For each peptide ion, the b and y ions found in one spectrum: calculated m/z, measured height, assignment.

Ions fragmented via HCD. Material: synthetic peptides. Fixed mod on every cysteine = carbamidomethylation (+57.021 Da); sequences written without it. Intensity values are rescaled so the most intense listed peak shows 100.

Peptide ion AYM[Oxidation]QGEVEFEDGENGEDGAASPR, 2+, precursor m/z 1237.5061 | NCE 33
[558.299:100] (y6)
[1159.497:83] (y12)
[272.172:62] (y2)
[1274.524:55] (y13)
[1550.635:55] (y15)
[1403.567:45] (y14)
[973.433:43] (y10)
[235.108:40] (b2)

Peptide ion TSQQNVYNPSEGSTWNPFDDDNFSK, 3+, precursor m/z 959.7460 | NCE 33
[1084.458:100] (y9)
[147.113:42] (y1)
[725.310:23] (y6)
[658.315:22] (b6)
[1198.501:22] (y10)
[840.337:21] (y7)
[234.145:14] (y2)
[542.733:12] (y9^2)
[935.422:12] (b8)
[495.256:11] (y4)
[987.405:10] (y8)
[610.283:9] (y5)
[1384.580:9] (y11)
[559.247:8] (b5)
[445.204:7] (b4)
[381.213:7] (y3)

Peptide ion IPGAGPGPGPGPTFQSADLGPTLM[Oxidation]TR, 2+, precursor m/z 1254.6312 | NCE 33
[904.492:100] (y8)
[1057.023:95] (y21^2)
[175.119:88] (y1)
[979.986:80] (y19^2)
[791.408:69] (y7)
[1198.089:55] (y25^2)
[1085.533:45] (y22^2)
[902.949:45] (y17^2)
[704.373:33] (b9)
[734.387:28] (y6)
[1177.588:26] (y11)
[1090.556:26] (y10)
[396.224:24] (b5)
[1650.816:22] (y15)
[276.167:21] (y2)
[211.144:21] (b2)
[423.202:20] (y3)
[858.447:19] (b11)
[1305.647:18] (y12)
[1203.616:16] (b14)
[339.203:14] (b4)

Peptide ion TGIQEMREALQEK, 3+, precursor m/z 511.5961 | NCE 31
[631.314:100] (y10^2)
[716.367:62] (y12^2)
[147.113:37] (y1)
[567.285:37] (y9^2)
[502.763:35] (y8^2)
[159.076:28] (b2)
[687.856:22] (y11^2)
[717.378:21] (y6)
[276.155:9] (y2)
[272.160:8] (b3)
[517.298:7] (y4)
[629.316:6] (b11^2)
[404.214:5] (y3)
[565.287:4] (b10^2)
[1133.562:3] (y9)
[400.219:2] (b4)
[508.745:2] (b9^2)
[588.335:2] (y5)
[1004.519:1] (y8)
[408.705:1] (b7^2)
[473.227:1] (b8^2)
[529.262:1] (b5)
[660.302:1] (b6)
[359.193:1] (y6^2)
[873.479:1] (y7)
[1257.626:1] (b11)
[1016.483:1] (b9)
[945.446:1] (b8)

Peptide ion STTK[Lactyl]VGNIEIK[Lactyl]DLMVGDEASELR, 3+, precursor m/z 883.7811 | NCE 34
[876.406:100] (y8)
[975.474:45] (y9)
[175.119:30] (y1)
[1106.515:27] (y10)
[704.357:25] (y6)
[288.203:20] (y2)
[1219.599:18] (y11)
[575.315:16] (y5)
[1334.626:15] (y12)
[873.468:13] (b8)
[819.384:12] (y7)
[589.319:10] (b5)
[504.278:9] (y4)
[490.251:9] (b4)
[1002.501:8] (y17^2)
[1002.510:8] (b9)
[1115.594:7] (b10)
[189.087:6] (b2)
[417.246:5] (y3)
[1430.737:5] (b12)
[667.816:4] (y12^2)
[488.241:3] (y9^2)